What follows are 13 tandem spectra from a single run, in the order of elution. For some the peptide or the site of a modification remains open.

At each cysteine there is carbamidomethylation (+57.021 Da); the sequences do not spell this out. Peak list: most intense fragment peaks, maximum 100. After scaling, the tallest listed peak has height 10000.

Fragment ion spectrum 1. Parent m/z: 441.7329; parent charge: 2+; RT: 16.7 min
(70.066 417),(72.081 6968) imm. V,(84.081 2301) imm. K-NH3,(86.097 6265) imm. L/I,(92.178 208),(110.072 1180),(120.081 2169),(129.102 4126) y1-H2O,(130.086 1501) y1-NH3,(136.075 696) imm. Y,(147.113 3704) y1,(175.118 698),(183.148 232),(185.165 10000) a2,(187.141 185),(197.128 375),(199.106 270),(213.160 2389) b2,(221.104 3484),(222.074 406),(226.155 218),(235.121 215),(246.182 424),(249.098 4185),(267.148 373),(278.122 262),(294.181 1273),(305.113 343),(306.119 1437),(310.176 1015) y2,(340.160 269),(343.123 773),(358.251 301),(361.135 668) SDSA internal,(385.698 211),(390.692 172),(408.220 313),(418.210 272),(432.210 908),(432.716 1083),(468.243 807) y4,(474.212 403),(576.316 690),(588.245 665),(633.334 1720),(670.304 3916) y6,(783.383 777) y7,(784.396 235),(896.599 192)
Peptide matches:
* VLSDSAYK, 0.80

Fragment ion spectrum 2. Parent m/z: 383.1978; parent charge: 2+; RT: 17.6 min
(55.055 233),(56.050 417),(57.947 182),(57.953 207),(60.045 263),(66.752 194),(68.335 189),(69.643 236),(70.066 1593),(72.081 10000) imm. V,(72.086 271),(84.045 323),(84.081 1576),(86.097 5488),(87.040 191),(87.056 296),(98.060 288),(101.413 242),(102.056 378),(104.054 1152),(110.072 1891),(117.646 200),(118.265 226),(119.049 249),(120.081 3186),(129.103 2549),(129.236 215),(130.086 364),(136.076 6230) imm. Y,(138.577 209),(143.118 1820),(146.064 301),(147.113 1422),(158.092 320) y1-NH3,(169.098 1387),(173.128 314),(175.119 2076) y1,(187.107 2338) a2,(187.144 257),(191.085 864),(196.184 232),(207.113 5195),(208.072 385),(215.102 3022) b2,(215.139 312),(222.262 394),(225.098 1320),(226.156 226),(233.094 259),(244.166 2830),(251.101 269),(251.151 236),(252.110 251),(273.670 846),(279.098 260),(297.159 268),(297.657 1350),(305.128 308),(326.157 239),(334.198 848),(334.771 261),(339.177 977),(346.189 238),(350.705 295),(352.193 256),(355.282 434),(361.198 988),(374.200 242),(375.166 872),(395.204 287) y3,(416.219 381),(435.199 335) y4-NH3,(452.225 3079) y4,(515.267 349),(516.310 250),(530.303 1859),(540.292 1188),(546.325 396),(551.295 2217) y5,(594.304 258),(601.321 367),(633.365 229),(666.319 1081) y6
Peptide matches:
* VDVGGYR, 0.85

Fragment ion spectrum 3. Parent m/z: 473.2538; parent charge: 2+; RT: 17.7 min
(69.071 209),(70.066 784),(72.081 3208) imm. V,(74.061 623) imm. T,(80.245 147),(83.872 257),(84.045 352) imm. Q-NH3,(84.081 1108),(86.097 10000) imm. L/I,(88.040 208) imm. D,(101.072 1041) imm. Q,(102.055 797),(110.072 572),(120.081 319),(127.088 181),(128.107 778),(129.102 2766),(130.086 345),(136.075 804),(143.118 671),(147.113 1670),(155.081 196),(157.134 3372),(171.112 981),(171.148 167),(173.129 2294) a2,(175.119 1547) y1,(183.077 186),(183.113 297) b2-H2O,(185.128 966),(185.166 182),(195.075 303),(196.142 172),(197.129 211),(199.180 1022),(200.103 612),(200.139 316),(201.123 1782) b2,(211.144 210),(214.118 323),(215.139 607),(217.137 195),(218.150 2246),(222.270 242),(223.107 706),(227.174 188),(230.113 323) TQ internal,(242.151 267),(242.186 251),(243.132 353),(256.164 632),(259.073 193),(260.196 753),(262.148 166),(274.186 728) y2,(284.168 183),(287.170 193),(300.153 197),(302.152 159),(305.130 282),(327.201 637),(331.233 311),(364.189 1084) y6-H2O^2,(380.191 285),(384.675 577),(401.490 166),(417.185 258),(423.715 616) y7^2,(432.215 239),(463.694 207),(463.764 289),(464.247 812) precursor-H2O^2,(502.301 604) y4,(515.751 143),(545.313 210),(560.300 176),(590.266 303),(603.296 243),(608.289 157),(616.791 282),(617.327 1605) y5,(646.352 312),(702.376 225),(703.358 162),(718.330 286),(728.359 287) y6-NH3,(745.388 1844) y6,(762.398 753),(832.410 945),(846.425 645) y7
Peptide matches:
* VTQDDIVR, 0.85

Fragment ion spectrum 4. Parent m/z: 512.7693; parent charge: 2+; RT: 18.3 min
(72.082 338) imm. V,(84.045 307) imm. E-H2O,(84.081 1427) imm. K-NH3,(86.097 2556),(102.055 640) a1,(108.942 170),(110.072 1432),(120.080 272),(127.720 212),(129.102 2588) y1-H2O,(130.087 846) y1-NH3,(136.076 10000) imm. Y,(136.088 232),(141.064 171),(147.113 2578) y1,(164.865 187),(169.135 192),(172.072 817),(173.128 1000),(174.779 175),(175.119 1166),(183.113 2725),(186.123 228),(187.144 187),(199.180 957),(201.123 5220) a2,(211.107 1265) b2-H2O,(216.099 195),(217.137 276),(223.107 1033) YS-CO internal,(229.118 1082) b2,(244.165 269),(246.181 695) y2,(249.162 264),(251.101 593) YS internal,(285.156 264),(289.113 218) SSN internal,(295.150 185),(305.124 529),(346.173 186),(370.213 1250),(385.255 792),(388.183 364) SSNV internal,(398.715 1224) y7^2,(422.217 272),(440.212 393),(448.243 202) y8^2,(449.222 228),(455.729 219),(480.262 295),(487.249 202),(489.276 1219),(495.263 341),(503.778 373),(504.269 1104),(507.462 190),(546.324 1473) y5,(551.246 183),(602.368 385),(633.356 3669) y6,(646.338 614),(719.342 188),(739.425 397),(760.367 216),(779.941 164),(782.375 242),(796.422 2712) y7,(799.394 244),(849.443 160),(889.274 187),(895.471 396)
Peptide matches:
* EVYSSNVVK, 0.95

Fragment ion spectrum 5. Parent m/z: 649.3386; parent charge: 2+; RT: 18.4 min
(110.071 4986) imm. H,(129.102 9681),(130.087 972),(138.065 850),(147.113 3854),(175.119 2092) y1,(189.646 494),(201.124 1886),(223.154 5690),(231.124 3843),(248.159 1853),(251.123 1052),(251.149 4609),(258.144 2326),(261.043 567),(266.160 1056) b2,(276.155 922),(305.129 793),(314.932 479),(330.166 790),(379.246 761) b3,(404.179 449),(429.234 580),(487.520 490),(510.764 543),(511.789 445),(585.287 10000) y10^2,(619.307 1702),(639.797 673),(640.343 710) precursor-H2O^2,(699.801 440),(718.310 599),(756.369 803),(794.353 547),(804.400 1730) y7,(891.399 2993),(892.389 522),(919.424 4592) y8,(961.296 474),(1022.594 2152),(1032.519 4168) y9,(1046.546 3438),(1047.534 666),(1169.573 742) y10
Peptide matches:
* KHIDCGLGLER, 0.85

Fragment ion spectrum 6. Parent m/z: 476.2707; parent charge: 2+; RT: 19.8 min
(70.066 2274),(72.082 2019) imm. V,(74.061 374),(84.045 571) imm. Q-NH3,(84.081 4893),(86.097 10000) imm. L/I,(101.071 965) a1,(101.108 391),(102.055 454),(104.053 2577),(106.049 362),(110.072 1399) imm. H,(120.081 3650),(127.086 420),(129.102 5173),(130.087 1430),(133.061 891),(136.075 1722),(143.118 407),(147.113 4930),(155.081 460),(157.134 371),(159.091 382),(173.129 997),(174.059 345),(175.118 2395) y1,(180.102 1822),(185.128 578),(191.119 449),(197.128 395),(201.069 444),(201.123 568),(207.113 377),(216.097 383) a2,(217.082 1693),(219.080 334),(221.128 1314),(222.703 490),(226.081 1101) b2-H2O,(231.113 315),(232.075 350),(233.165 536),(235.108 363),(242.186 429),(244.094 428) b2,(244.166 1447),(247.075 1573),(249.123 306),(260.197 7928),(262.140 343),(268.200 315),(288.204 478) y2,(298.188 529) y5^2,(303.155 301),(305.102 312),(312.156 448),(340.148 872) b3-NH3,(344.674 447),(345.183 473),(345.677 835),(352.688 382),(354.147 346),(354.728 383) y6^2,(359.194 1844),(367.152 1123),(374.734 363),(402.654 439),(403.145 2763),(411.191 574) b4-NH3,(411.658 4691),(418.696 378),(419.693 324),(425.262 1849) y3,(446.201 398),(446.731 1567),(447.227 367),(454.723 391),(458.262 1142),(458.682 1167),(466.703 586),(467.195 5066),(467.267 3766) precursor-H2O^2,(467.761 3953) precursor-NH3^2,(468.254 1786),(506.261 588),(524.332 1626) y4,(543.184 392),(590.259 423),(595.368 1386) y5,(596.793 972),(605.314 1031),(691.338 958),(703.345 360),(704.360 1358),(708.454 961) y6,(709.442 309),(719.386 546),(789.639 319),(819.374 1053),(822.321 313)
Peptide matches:
* QDIAVHIR, 0.75

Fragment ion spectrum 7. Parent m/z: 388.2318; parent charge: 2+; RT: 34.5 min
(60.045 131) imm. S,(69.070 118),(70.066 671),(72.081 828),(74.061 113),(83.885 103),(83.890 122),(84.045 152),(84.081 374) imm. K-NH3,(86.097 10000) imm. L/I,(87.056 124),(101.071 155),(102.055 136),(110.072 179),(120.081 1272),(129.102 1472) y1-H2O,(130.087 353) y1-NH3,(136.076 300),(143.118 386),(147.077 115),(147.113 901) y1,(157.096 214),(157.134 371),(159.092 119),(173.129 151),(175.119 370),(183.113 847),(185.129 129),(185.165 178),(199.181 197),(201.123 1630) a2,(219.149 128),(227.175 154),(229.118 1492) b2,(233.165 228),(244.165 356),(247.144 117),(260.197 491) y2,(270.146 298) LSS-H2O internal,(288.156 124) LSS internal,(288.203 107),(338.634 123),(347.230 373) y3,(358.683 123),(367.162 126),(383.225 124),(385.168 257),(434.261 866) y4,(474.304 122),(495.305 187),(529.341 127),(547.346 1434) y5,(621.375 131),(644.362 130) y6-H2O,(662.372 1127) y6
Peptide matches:
* LDLSSLK, 0.90

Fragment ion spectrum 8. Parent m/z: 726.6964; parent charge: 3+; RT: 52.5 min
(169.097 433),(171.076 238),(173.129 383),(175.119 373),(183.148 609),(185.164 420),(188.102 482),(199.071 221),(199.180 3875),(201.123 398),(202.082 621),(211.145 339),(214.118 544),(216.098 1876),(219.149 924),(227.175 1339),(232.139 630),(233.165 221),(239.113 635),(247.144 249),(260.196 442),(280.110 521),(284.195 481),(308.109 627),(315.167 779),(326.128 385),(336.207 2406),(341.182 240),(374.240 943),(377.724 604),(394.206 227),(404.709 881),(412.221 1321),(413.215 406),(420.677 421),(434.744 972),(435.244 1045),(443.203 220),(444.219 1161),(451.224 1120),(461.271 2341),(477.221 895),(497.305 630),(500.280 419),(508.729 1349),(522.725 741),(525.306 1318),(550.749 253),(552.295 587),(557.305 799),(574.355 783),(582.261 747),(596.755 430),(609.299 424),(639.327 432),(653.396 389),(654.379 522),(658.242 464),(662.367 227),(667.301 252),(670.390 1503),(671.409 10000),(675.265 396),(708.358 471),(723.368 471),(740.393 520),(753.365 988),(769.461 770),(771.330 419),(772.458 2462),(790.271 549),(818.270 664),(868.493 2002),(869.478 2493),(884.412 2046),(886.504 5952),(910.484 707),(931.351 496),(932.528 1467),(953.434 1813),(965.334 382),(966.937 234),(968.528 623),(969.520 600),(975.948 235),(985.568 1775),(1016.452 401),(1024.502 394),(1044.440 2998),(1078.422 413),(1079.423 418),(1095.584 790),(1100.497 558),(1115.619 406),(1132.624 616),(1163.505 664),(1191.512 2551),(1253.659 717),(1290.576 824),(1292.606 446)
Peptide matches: none found
Part of the spectrum fits: IIGMHSNMCFVNTPLSNIK/3 at m/z 726.03, with b2 227.175, y2 260.196, b3 284.195, y3 374.240, y4 461.271, b5 552.295, y5 574.355, b6 639.327, y6 671.409, y7 772.458, b8 884.412, y8 886.504, y9 985.568, b9 1044.440, b10 1191.512, b11 1290.576

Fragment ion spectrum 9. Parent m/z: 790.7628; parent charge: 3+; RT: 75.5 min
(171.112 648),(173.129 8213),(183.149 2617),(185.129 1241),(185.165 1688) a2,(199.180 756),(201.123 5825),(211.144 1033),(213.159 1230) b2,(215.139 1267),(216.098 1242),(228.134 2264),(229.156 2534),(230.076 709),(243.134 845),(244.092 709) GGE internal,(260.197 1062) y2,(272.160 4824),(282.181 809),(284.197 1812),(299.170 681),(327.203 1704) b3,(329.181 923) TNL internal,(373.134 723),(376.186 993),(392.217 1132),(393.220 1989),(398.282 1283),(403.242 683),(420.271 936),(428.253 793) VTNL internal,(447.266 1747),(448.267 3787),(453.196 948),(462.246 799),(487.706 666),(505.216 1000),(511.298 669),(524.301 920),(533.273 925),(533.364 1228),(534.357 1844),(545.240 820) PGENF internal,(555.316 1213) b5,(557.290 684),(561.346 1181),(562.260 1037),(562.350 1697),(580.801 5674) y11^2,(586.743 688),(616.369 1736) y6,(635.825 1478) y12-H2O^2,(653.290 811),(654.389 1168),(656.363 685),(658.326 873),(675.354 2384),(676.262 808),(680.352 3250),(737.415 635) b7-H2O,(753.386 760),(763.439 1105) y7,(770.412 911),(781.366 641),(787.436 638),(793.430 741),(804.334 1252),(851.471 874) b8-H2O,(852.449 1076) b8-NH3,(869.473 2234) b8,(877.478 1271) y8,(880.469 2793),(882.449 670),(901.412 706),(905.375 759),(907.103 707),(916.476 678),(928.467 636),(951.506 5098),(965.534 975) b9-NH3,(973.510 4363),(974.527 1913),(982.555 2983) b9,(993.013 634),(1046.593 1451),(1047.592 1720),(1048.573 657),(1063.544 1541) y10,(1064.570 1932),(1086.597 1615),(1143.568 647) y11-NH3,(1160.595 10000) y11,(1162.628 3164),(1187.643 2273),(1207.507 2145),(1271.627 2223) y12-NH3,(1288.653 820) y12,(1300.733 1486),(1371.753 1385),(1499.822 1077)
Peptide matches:
* VLNVEVTNLVQPGENFGGELLK picked at isotope +1, 0.90

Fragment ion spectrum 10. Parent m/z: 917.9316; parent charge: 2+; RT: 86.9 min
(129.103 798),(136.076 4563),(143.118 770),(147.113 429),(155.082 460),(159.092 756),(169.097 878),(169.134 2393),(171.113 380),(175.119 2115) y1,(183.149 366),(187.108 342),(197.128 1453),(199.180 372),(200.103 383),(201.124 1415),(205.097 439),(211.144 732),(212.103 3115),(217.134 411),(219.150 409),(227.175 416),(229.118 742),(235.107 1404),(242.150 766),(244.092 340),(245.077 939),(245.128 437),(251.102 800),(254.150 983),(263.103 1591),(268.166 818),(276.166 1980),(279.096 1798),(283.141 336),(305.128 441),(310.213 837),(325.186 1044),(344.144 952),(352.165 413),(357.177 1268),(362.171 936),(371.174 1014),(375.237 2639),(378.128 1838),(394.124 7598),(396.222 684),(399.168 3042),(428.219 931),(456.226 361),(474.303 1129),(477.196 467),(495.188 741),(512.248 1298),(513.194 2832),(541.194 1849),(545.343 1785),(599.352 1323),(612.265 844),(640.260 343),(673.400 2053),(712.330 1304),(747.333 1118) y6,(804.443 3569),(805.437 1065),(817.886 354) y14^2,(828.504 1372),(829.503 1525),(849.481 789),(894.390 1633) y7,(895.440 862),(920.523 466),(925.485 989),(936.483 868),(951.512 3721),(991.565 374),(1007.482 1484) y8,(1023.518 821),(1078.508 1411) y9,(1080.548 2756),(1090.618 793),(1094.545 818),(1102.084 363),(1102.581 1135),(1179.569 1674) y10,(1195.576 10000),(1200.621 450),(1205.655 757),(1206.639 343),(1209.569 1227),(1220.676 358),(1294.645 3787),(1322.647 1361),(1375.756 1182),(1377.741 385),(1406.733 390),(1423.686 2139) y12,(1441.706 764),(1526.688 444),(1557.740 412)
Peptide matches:
* [+42.0106]-SAPNPFTALFENEEAR, 0.75

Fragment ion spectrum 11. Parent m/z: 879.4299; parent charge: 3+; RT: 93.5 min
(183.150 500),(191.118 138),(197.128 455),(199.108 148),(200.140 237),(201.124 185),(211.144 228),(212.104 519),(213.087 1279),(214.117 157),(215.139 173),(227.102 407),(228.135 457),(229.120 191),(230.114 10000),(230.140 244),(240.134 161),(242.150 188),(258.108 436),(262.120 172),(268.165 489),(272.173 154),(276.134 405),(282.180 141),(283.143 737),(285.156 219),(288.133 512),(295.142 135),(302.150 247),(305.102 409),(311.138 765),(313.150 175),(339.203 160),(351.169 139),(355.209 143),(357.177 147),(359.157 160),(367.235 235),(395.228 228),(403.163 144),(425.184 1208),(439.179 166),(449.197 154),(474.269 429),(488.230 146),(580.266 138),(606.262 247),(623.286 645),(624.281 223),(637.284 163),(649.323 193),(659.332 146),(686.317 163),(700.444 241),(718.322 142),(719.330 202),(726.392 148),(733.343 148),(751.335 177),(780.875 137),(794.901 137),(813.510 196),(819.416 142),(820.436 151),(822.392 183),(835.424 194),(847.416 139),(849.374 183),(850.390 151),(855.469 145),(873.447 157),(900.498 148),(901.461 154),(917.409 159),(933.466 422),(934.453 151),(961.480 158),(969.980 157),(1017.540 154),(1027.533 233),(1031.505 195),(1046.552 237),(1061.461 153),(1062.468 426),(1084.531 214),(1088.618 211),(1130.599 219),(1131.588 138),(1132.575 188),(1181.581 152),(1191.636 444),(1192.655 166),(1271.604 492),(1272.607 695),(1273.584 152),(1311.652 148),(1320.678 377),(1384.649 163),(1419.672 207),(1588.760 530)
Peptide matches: unidentified

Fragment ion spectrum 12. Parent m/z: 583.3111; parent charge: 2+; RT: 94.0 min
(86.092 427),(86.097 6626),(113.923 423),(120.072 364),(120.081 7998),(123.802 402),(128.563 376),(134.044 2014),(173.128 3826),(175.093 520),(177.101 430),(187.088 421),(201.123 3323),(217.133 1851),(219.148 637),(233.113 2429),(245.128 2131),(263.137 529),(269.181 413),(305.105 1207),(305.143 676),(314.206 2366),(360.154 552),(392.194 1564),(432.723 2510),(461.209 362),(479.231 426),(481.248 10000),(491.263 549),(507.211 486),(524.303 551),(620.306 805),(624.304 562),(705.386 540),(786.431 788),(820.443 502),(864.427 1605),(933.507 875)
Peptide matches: none found

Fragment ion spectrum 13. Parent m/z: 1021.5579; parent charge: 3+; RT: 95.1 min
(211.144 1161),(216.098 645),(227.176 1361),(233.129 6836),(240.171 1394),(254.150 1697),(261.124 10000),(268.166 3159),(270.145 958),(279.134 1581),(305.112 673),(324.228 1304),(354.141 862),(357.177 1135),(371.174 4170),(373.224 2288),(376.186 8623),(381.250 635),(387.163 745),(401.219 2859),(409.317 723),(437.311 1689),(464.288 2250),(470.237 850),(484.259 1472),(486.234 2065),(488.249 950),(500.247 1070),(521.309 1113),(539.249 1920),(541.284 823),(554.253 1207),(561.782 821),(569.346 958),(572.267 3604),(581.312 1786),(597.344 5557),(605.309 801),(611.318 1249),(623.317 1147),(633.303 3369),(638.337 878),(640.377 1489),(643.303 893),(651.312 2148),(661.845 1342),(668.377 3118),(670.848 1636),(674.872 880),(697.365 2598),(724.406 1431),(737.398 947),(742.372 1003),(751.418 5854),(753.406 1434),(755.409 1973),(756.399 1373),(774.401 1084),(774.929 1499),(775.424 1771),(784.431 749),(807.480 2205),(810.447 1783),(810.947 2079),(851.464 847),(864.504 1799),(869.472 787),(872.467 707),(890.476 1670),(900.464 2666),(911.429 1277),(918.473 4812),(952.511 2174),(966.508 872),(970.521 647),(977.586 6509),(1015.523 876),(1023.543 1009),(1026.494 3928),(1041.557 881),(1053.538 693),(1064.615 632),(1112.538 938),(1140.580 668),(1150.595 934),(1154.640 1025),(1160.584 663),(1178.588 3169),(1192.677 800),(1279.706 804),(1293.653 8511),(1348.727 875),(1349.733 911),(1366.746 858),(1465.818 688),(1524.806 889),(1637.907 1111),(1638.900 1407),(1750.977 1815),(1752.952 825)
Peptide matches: none found

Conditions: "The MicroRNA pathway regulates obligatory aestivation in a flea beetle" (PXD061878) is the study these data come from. Organism of origin: Psylliodes chrysocephalus. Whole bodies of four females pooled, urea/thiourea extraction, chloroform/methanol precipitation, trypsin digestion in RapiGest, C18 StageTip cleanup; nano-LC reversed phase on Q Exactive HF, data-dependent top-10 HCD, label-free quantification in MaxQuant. Sample conditions: material: whole body, adult females (pool of 4). Proteins were subjected to digestion with trypsin. MS2 fragmentation method: HCD.